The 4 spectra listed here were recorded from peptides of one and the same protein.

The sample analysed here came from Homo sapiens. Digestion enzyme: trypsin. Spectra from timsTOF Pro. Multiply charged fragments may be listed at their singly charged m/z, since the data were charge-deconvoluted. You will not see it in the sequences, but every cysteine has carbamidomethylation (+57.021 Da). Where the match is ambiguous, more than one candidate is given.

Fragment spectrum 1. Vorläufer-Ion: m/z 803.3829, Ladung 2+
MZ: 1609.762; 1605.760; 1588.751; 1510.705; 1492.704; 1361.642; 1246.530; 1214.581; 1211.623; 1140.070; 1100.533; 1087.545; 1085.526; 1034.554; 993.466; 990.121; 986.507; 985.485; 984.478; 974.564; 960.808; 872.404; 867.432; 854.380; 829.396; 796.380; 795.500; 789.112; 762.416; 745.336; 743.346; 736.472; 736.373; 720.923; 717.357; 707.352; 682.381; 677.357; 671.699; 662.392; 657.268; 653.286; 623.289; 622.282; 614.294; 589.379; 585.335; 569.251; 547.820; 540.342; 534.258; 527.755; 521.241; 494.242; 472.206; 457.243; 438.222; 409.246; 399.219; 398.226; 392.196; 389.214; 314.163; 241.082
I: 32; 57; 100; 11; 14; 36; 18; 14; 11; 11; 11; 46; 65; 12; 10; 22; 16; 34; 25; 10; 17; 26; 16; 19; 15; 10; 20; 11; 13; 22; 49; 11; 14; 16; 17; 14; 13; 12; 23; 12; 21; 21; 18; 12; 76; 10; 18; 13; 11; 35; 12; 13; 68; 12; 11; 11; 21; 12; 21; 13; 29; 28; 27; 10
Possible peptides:
* PFFETLQEYFER	99%
Assignments:
392.196 b3
521.241 b4
534.258 y8-18^2+
614.294 y4
622.282 b5
717.357 b6-18
743.346 y5
854.380 y6-17
984.478 y7
1085.526 y8
1214.581 y9
1361.642 y10
1605.760 p

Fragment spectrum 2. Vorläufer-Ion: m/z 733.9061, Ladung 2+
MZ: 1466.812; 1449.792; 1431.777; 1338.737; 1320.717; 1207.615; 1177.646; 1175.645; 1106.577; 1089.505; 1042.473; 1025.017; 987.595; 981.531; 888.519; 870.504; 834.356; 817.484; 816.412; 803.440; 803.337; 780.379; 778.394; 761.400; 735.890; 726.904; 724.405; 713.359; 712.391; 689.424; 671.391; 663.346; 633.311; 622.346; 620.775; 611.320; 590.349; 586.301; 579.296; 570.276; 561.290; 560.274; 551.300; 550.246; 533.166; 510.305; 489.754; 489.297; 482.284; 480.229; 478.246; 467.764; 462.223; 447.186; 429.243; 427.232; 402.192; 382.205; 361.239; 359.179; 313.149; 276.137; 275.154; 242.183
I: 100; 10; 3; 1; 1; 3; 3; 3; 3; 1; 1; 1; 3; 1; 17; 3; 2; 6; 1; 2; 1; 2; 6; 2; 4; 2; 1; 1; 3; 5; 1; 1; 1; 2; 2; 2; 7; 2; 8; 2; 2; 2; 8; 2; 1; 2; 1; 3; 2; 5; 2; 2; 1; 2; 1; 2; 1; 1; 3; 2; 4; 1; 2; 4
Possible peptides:
* KYGMVAQVTQTLK	99%
Assignments:
361.239 y3
462.223 b4-18
480.229 b4
489.297 y4
489.754 b9^2+
551.300 y10-17^2+
561.290 b5-18
579.296 b5
590.349 y5
633.311 b6-17
689.424 y6
778.394 b7
817.484 y7
870.504 y8-18
888.519 y8
987.595 y9
1106.577 b10
1175.645 y11
1207.615 b11
1320.717 b12
1466.812 p

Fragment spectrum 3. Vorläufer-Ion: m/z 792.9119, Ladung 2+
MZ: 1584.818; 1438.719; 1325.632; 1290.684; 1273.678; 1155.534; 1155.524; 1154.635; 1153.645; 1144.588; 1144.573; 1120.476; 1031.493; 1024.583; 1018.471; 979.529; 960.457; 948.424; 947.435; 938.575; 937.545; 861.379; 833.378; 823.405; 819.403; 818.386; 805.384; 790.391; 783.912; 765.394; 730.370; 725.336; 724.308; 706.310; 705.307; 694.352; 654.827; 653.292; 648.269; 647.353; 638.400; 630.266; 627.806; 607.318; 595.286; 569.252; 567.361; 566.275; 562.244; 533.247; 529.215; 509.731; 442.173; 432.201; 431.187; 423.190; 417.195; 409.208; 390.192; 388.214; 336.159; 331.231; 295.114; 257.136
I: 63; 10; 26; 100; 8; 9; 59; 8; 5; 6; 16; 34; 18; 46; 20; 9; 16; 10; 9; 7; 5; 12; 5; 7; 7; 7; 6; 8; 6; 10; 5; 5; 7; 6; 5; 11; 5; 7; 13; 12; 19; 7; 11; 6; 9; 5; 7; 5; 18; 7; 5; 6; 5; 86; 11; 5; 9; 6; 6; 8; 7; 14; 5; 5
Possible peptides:
* FFHESGLEAHVALK	99%
Assignments:
331.231 y3
432.201 b3
509.731 b9^2+
567.361 y5
569.252 b10-18^2+
627.806 b11^2+
630.266 b5-18
638.400 y6
648.269 b5
705.307 b6
783.912 p-18^2+
790.391 a7
818.386 b7
937.545 y9
947.435 b8
1018.471 b9
1024.583 y10
1155.524 b10
1273.678 y12-17
1290.684 y12
1325.632 b12
1438.719 b13
1584.818 p

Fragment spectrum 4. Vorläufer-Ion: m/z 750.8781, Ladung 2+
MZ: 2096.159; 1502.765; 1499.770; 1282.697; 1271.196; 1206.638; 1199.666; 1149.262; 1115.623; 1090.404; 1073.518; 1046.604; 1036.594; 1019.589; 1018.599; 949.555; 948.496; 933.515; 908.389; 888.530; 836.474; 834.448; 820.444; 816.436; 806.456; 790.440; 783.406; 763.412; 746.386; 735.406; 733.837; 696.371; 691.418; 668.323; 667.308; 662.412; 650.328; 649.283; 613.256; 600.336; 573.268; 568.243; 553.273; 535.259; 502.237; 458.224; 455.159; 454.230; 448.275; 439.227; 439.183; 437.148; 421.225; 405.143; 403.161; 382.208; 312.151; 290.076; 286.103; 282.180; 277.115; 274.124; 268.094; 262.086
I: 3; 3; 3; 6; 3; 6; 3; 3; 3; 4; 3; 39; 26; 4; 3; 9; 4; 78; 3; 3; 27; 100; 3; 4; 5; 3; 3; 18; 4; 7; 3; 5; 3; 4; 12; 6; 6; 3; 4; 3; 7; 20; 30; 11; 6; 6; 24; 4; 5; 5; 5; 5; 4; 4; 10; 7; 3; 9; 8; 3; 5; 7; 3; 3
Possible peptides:
* HSITNPLAVLCEF	99%
Assignments:
274.124 internal LC
277.115 y2-18
282.180 internal PLA
382.208 b7^2+
421.225 b4-18
437.148 y3-18
439.227 b4
455.159 y3
502.237 internal VLCE
535.259 b5-18
553.273 b5
568.243 y4
650.328 b6
667.308 y5
746.386 b7-17
763.412 b7
806.456 a8
816.436 b8-18
834.448 b8
933.515 b9
948.496 y8
1018.599 a10
1046.604 b10
1206.638 b11

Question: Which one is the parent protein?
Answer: Apolipoprotein B-100 (APOB, P04114).